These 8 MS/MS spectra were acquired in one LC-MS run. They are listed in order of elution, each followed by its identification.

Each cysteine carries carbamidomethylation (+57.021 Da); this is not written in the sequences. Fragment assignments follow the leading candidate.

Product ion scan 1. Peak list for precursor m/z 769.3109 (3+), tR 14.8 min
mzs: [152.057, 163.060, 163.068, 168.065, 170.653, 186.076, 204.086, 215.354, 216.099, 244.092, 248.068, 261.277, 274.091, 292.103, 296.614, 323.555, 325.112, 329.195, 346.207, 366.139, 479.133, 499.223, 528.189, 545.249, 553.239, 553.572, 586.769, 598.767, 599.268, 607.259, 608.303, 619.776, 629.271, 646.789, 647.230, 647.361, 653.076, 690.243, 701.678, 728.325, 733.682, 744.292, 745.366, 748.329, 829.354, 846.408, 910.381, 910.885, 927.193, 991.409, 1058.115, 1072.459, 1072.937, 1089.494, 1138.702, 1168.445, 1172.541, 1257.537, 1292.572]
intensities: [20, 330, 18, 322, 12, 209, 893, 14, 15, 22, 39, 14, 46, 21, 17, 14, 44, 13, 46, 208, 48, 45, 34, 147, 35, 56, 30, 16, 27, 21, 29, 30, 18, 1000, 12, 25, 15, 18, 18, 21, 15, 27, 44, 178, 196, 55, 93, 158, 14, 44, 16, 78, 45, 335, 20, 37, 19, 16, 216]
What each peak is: 346.21 y4, 608.30 y6 +FD, 745.37 y7 +H, 846.41 y8 +T, 244.09 b2 +NE, 629.27 b5 +THF, 744.29 b6 +D, 216.10 a2, 168.07 oxonium HexNAc-2H2O, 186.08 oxonium HexNAc-H2O, 204.09 oxonium HexNAc, 366.14 oxonium HexHexNAc, 499.22 Y2^3+, 528.19 oxonium Hex2HexNAc, 545.25 Y0^2+, 553.24 Y3^3+, 607.26 Y4^3+, 646.79 Y1^2+, 748.33 Y2^2+, 829.35 Y3^2+, 910.38 Y4^2+, 991.41 Y5^2+, 1089.49 Y0, 1292.57 Y1, 553.57 Y3^3+ M+1, 910.89 Y4^2+ M+1
Assignment: NETHFDAGAK carrying about 1216 Da of N-glycan of unsettled composition
P(correct): 0.90
Neutral mass: 2304.911 Da

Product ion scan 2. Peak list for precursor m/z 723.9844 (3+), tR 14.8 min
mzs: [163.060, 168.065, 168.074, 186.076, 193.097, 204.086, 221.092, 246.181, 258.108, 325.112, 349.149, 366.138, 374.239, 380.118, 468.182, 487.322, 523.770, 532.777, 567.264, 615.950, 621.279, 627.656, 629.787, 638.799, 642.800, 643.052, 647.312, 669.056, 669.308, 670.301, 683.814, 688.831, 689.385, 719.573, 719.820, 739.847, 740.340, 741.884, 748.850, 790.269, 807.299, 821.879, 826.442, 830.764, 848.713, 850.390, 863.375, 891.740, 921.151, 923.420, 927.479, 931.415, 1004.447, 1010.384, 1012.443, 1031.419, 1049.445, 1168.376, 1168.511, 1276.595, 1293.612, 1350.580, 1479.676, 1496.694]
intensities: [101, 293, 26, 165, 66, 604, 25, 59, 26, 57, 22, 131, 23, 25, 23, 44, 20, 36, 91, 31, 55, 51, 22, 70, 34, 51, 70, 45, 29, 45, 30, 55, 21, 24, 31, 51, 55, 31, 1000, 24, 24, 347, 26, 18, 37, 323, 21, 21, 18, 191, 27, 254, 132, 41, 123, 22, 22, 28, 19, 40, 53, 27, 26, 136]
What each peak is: 246.18 y2 +VK, 374.24 y3 +Q, 487.32 y4 +I, 689.39 y6 +SD, 826.44 y7 +H, 927.48 y8 +T, 532.78 y9^2+ +H, 468.18 b4, 807.30 b7 +HSD, 523.77 y9-18^2+, 790.27 b7-17, 1031.42 b9-17, 168.07 oxonium HexNAc-2H2O, 186.08 oxonium HexNAc-H2O, 204.09 oxonium HexNAc, 366.14 oxonium HexHexNAc, 567.26 Y2^3+, 615.95 Y2+Fuc^3+, 621.28 Y3^3+, 647.31 Y0^2+, 748.85 Y1^2+, 821.88 Y1+Fuc^2+, 850.39 Y2^2+, 923.42 Y2+Fuc^2+, 931.42 Y3^2+, 1012.44 Y4^2+, 1293.61 Y0, 1496.69 Y1
Assignment: DN(HexNAc2Hex2Fuc1)HTHSDIQVK
P(correct): 0.90
Modifications: an N-glycan of composition HexNAc2Hex2Fuc1 on N2
Theoretical neutral mass: 2168.9332 Da
Explained intensity: 75%
Cleavages seen: 7 of 10
Neutral mass: 2168.931 Da

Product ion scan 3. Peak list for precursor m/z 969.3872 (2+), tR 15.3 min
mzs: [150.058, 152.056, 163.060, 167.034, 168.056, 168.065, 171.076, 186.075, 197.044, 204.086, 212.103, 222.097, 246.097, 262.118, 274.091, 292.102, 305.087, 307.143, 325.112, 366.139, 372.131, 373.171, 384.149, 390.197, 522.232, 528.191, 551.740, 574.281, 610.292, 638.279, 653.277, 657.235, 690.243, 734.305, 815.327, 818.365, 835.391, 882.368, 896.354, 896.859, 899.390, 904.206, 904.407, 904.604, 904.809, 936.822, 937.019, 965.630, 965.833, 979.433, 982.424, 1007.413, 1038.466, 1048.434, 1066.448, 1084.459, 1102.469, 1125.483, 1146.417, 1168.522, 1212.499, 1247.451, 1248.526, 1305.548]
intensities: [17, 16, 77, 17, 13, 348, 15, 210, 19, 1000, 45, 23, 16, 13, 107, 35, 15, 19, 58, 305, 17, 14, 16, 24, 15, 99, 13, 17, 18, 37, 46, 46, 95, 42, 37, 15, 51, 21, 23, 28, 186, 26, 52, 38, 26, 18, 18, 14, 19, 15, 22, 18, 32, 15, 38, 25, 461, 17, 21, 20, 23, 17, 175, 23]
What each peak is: 390.20 y3 +NEK, 638.28 y5 +TM(ox), 262.12 b2 +NF, 373.17 y3-17, 574.28 y5-64, 168.07 oxonium HexNAc-2H2O, 186.08 oxonium HexNAc-H2O, 204.09 oxonium HexNAc, 366.14 oxonium HexHexNAc, 528.19 oxonium Hex2HexNAc, 551.74 Y1^2+, 653.28 Y2^2+, 734.31 Y3^2+, 815.33 Y4^2+, 896.35 Y5^2+, 899.39 Y0, 1102.47 Y1, 1248.53 Y1+Fuc, 1305.55 Y2, 896.86 Y5^2+ M+1
Assignment: NFTM(ox)NEK carrying about 1038 Da of N-glycan of unsettled composition
P(correct): 0.90
Neutral mass: 1936.760 Da

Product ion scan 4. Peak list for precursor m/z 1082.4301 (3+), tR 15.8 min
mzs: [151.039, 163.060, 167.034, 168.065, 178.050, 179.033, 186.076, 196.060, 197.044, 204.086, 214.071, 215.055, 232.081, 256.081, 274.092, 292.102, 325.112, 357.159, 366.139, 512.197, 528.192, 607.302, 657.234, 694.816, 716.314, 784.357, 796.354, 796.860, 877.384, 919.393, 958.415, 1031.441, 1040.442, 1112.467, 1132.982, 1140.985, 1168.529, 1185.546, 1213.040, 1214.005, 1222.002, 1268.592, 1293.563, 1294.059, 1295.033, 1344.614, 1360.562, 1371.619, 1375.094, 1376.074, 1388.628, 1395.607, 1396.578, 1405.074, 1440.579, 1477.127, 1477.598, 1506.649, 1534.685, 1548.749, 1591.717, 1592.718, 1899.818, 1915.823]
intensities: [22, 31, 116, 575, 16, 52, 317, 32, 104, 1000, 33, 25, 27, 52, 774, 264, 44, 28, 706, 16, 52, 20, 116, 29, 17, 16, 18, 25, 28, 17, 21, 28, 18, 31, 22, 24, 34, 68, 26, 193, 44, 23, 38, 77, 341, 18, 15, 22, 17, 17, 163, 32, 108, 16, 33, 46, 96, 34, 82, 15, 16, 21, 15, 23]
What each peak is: 716.31 y6, 357.16 b3 +CPV, 607.30 b5 +IH, 168.07 oxonium HexNAc-2H2O, 186.08 oxonium HexNAc-H2O, 204.09 oxonium HexNAc, 274.09 oxonium NeuAc-H2O, 292.10 oxonium NeuAc, 366.14 oxonium HexHexNAc, 512.20 oxonium HexHexNAcFuc, 528.19 oxonium Hex2HexNAc, 657.23 oxonium HexHexNAcNeuAc, 694.82 Y1^2+, 796.35 Y2^2+, 877.38 Y3^2+, 958.42 Y4^2+, 1185.55 Y0, 1388.63 Y1, 1534.69 Y1+Fuc, 1591.72 Y2, 1915.82 Y4, 796.86 Y2^2+ M+1, 1592.72 Y2 M+1
Assignment: CPVIHGN(HexNAc4Hex5Fuc1NeuAc1)CTK
P(correct): 0.90
Modifications: an N-glycan of composition HexNAc4Hex5Fuc1NeuAc1 on N7
Theoretical neutral mass: 3244.2780 Da
Explained intensity: 69%
Cleavages seen: 3 of 9
Neutral mass: 3244.268 Da

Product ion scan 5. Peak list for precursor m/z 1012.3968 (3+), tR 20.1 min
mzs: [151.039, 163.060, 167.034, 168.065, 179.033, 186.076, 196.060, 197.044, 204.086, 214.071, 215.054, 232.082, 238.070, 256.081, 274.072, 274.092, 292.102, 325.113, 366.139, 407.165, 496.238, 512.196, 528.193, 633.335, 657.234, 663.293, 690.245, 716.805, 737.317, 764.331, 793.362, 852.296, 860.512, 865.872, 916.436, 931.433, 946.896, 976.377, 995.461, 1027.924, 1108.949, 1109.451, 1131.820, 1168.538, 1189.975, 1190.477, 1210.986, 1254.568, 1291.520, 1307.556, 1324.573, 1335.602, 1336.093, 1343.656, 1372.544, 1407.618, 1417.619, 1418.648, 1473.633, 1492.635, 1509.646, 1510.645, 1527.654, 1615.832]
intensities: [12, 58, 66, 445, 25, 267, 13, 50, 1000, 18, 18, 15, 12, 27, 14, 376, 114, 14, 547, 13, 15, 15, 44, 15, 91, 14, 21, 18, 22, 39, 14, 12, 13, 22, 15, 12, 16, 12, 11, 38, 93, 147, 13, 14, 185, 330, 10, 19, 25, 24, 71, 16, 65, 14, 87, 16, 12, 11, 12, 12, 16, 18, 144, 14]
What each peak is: 633.34 y5, 793.36 y6 +C, 995.46 y8 +AM, 976.38 b9, 168.07 oxonium HexNAc-2H2O, 186.08 oxonium HexNAc-H2O, 204.09 oxonium HexNAc, 274.09 oxonium NeuAc-H2O, 292.10 oxonium NeuAc, 366.14 oxonium HexHexNAc, 528.19 oxonium Hex2HexNAc, 657.23 oxonium HexHexNAcNeuAc, 764.33 Y1^2+, 865.87 Y2^2+, 946.90 Y3^2+, 1027.92 Y4^2+, 1108.95 Y5^2+, 1324.57 Y0, 1527.65 Y1, 1109.45 Y5^2+ M+1
Assignment: NGSAAMCHFTTK with an N-glycan of about 1711 Da, composition not settled
P(correct): 0.90
Neutral mass: 3034.169 Da

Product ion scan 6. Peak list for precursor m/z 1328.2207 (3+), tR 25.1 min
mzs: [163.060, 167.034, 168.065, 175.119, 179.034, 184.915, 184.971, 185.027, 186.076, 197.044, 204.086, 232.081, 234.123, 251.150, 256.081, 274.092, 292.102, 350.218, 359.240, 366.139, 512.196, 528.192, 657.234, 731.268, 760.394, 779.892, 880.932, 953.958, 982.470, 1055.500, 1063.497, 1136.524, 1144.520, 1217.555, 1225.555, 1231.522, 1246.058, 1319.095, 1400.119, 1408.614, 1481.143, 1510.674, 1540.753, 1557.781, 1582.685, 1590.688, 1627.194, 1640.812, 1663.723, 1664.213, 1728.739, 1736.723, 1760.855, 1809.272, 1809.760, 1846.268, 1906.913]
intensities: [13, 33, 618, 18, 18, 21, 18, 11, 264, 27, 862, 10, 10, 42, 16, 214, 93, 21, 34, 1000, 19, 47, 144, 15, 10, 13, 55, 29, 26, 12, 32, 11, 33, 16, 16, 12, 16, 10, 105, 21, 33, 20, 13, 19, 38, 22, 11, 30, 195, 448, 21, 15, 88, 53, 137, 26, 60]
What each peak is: 175.12 y1 +R, 359.24 y3 +AL, 760.39 y8, 251.15 b2 +LH, 350.22 b3 +V, 168.07 oxonium HexNAc-2H2O, 186.08 oxonium HexNAc-H2O, 204.09 oxonium HexNAc, 274.09 oxonium NeuAc-H2O, 292.10 oxonium NeuAc, 366.14 oxonium HexHexNAc, 512.20 oxonium HexHexNAcFuc, 528.19 oxonium Hex2HexNAc, 657.23 oxonium HexHexNAcNeuAc, 880.93 Y1^2+, 953.96 Y1+Fuc^2+, 982.47 Y2^2+, 1055.50 Y2+Fuc^2+, 1063.50 Y3^2+, 1144.52 Y4^2+, 1225.56 Y5^2+, 1557.78 Y0, 1760.86 Y1, 1906.91 Y1+Fuc
Assignment: LHVGNYN(HexNAc5Hex6Fuc1NeuAc1)GTAGDALR
P(correct): 0.90
Modifications: an N-glycan of composition HexNAc5Hex6Fuc1NeuAc1 on N7
Theoretical neutral mass: 3981.6367 Da
Explained intensity: 72%
Cleavages seen: 5 of 14
Neutral mass: 3981.640 Da

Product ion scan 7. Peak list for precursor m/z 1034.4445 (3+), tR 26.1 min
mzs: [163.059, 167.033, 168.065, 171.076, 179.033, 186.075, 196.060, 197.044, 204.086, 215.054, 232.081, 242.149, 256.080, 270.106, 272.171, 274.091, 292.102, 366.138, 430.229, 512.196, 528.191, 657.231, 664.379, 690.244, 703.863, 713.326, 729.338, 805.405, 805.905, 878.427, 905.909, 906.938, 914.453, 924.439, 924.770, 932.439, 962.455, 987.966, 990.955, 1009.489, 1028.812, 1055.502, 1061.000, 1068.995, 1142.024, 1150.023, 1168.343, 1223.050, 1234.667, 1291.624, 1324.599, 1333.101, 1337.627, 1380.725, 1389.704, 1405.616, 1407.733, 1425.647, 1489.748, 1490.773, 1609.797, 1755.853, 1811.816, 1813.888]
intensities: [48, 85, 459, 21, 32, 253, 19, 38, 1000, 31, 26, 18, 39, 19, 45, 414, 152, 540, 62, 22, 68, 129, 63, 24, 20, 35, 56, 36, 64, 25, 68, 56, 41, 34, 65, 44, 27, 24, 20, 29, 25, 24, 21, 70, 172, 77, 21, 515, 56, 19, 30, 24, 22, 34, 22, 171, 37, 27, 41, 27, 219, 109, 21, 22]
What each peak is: 272.17 y2 +PR, 664.38 y5 +TYK, 1009.49 y8 +TED, 168.07 oxonium HexNAc-2H2O, 186.08 oxonium HexNAc-H2O, 204.09 oxonium HexNAc, 274.09 oxonium NeuAc-H2O, 292.10 oxonium NeuAc, 366.14 oxonium HexHexNAc, 512.20 oxonium HexHexNAcFuc, 528.19 oxonium Hex2HexNAc, 657.23 oxonium HexHexNAcNeuAc, 703.86 Y0^2+, 805.41 Y1^2+, 878.43 Y1+Fuc^2+, 906.94 Y2^2+, 987.97 Y3^2+, 1069.00 Y4^2+, 1150.02 Y5^2+, 1609.80 Y1, 1755.85 Y1+Fuc, 805.91 Y1^2+ M+1
Assignment: GLN(HexNAc3Hex4Fuc1NeuAc1)LTEDTYKPR
P(correct): 0.90
Modifications: an N-glycan of composition HexNAc3Hex4Fuc1NeuAc1 on N3
Theoretical neutral mass: 3100.3229 Da
Explained intensity: 64%
Cleavages seen: 3 of 11
Neutral mass: 3100.312 Da

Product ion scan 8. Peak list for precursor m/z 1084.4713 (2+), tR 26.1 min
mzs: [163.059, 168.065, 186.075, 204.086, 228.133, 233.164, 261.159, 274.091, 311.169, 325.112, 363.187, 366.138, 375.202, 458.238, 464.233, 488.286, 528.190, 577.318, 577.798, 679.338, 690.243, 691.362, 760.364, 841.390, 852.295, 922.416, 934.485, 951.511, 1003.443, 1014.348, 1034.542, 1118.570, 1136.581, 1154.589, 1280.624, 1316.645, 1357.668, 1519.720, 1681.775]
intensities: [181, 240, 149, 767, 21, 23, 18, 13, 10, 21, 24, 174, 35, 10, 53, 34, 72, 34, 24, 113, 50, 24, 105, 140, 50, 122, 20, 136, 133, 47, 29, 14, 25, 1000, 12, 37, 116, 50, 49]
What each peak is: 363.19 y3 +SEK, 464.23 y4 +T, 577.32 y5 +L, 691.36 y6 +N, 261.16 b2 +FL, 375.20 b3 +N, 488.29 b4 +L, 233.16 a2, 168.07 oxonium HexNAc-2H2O, 186.08 oxonium HexNAc-H2O, 204.09 oxonium HexNAc, 366.14 oxonium HexHexNAc, 528.19 oxonium Hex2HexNAc, 577.80 Y1^2+, 679.34 Y2^2+, 760.36 Y3^2+, 841.39 Y4^2+, 922.42 Y5^2+, 951.51 Y0, 1154.59 Y1, 1357.67 Y2, 1519.72 Y3, 1681.78 Y4, 228.13 int LN
Assignment: FLN(HexNAc2Hex5)LTSEK
P(correct): 0.90
Modifications: an N-glycan of composition HexNAc2Hex5 on N3
Theoretical neutral mass: 2166.9302 Da
Explained intensity: 84%
Cleavages seen: 4 of 7
Neutral mass: 2166.928 Da

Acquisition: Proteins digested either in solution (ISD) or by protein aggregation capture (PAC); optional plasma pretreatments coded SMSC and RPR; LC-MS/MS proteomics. Proteins were digested with trypsin. Note that fragmentation was by HCD.